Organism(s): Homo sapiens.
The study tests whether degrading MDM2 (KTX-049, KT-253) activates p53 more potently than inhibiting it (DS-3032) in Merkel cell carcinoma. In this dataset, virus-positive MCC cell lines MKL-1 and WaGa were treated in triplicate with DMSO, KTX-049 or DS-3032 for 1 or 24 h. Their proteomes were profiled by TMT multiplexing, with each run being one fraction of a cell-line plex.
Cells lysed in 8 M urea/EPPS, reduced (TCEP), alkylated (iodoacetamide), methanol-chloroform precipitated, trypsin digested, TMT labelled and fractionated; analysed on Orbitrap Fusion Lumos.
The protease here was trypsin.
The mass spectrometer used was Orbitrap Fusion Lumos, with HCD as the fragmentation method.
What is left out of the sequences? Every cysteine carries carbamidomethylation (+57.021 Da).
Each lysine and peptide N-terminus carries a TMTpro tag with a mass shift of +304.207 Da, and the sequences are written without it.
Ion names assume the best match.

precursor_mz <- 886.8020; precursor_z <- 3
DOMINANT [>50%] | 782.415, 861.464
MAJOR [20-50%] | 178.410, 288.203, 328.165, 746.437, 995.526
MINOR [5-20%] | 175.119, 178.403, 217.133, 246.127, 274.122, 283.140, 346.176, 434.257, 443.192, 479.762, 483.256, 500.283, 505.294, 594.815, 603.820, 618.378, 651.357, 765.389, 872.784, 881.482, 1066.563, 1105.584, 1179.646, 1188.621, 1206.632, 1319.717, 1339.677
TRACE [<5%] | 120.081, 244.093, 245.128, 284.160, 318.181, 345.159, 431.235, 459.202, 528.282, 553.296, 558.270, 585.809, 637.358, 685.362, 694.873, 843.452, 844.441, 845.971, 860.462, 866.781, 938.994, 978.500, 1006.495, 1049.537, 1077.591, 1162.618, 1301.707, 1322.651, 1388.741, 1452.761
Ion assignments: imm. F at 120.08; y1 at 175.12; PF-CO internal at 217.13; QD internal at 244.09; PF internal at 245.13; LC-CO internal at 246.13; LC internal at 274.12; PGQ internal at 283.14; y2 at 288.20; PFT-H2O internal at 328.17; CLA internal at 345.16; PFT internal at 346.18; b1 at 434.26; CLAN internal at 459.20; y4-NH3 at 483.26; y4 at 500.28; b2 at 505.29; b3 at 618.38; y6 at 685.36; b4 at 746.44; y7-NH3 at 765.39; y7 at 782.42; b5-H2O at 843.45; b5-NH3 at 844.44; b5 at 861.46; y8 at 881.48; y9-NH3 at 978.50; y9 at 995.53; y10-NH3 at 1049.54; y10 at 1066.56; a7 at 1077.59; b7 at 1105.58; y11-NH3 at 1162.62; y11 at 1179.65; b8-H2O at 1188.62; b8 at 1206.63; b9-H2O at 1301.71; b9 at 1319.72; y12-NH3 at 1322.65; y12 at 1339.68; y13 at 1452.76
Ranking:
#1 EALQDPFTLCLANVPGQPDLR (prob. 99%)
PTMs: only the fixed ones
Monoisotopic mass: 2657.3808 Da
Precursor error: +1.3 ppm
Share of listed intensity explained: 80%
Protein's organism: Homo sapiens
Neutral mass: 2657.384 Da
Residues the ladder does not order: P6-F7, G16-Q17, P18-D19